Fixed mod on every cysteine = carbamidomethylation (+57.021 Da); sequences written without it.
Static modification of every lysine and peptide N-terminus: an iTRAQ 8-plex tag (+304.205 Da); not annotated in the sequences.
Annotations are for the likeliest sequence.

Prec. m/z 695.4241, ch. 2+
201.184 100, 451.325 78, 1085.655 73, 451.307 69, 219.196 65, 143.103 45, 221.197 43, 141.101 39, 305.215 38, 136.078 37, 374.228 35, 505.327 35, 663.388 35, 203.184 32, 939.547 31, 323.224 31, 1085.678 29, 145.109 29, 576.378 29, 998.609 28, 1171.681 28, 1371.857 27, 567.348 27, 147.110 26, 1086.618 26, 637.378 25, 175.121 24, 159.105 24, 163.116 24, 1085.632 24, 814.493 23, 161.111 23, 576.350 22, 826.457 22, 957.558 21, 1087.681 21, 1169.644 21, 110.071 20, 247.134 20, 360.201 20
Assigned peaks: [(136.08, "imm. Y"), (451.33, "y1"), (505.33, "b2"), (663.39, "b4"), (814.49, "y4"), (826.46, "b5"), (939.55, "b6"), (998.61, "y6")]
Ranking: {"SLASYIK": "98%"}
Modified residues: only the fixed ones
Molecular formula: C50[13C]14H108N14[15N]2O17
Calculated mass: 1388.8489 Da
Intensity explained: 21%
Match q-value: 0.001
Residues whose order the peaks leave open: none

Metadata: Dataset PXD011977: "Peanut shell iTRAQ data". In terms of species, the sample is from Arachis hypogaea. Recorded for this sample: run type: fraction series; material: shell; extract: high-pH reversed-phase peptide fraction; itraq channels: mixed treatment conditions. Protein digestion was performed with trypsin. Acquired on TripleTOF 5600.